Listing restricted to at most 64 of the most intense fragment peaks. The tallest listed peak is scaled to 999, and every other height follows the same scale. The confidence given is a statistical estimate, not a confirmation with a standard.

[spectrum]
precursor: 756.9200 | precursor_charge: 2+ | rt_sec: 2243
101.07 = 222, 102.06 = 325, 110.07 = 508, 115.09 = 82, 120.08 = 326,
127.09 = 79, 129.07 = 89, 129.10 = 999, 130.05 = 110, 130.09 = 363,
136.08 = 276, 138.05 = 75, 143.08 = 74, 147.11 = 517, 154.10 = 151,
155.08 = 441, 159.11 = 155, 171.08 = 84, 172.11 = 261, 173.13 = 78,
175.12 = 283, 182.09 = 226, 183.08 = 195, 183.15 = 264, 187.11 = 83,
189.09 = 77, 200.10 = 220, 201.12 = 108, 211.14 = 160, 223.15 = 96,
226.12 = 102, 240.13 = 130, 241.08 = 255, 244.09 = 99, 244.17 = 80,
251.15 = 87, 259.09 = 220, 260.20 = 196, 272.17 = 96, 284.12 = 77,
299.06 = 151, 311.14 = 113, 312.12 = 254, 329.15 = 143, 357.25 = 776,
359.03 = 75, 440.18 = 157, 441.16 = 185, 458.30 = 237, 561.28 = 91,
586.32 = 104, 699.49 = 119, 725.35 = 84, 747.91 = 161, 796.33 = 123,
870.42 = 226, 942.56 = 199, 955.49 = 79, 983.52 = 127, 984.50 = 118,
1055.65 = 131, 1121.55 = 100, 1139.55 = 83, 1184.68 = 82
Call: QAEELNEKLTPLK
Chance of being right: 99%
Not ruled out: -
Modified residues: none; Theoretical neutral mass: 1511.8195 Da; Error: +3.9 ppm; Matched intensity: 50%; Cleavages seen: 8 of 12; From protein: ATP-dependent DNA helicase Q1 (RECQL, P46063); Protein's organism: Homo sapiens; Observed mass: 1511.825 Da
Ions assigned: 101.07 is a1, 102.06 is immonium E, 129.10 is y1-H2O, 130.09 is y1-NH3, 147.11 is y1, 172.11 is a2, 182.09 is b2-H2O, 183.08 is b2-NH3, 200.10 is b2, 260.20 is y2, 311.14 is b3-H2O, 312.12 is b3-NH3, 329.15 is b3, 357.25 is y3, 440.18 is b4-H2O, 441.16 is b4-NH3, 458.30 is y4, 747.91 is p-H2O²⁺, 942.56 is y8, 1055.65 is y9, 1139.55 is b10-NH3, 1184.68 is y10

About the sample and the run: The sample under study is from Homo sapiens. Conditions of this sample: material: peripheral blood mononuclear cells; treatment: inflammatory stimulation; extract: nuclear proteins; method: Q Exactive LC-MS/MS. The protein sample was treated with trypsin for digestion. The spectra were recorded with HCD fragmentation.